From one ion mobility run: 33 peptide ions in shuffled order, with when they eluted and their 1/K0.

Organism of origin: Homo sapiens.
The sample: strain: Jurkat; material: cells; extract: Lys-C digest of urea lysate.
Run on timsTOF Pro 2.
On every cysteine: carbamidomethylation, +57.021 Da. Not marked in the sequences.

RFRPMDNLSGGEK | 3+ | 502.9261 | 20.9 min | 0.842
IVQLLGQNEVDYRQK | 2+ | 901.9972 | 29.0 min | 1.150
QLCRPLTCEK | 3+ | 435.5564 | 18.1 min | 0.771
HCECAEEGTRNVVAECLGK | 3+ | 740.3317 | 23.0 min | 0.984
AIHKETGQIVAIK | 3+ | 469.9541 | 19.5 min | 0.862
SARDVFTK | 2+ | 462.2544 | 17.2 min | 0.795
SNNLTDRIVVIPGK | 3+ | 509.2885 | 30.2 min | 0.843
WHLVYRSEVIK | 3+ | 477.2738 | 27.1 min | 0.834
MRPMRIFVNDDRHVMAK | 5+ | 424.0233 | 23.9 min | 0.794
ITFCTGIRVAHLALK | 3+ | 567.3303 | 33.2 min | 0.850
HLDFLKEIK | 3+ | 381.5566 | 29.3 min | 0.750
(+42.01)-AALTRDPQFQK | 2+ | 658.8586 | 27.2 min | 0.973
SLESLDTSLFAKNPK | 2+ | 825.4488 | 33.4 min | 1.108
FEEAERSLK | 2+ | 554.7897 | 17.6 min | 0.892
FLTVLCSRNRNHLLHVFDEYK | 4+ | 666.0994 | 33.7 min | 0.929
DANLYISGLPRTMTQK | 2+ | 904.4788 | 33.2 min | 1.148
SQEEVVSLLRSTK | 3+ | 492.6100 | 29.6 min | 0.797
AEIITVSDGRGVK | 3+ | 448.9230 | 23.2 min | 0.789
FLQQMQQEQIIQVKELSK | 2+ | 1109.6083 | 34.1 min | 1.260
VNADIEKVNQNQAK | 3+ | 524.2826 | 18.0 min | 0.808
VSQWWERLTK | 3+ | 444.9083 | 33.0 min | 0.734
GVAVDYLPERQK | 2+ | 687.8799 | 25.1 min | 1.003
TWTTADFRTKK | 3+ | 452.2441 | 21.7 min | 0.733
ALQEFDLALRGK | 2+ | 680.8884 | 31.9 min | 1.011
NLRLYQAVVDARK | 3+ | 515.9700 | 27.4 min | 0.815
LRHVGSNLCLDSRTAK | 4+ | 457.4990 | 18.5 min | 0.797
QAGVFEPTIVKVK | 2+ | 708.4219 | 29.5 min | 1.033
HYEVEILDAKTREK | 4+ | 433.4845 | 22.6 min | 0.727
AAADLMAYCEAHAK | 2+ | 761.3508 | 25.7 min | 1.072
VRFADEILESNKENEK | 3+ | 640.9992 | 26.8 min | 0.916
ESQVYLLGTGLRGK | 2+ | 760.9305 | 30.4 min | 1.080
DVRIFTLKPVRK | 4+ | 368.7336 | 26.2 min | 0.719
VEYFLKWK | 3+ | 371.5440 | 32.8 min | 0.725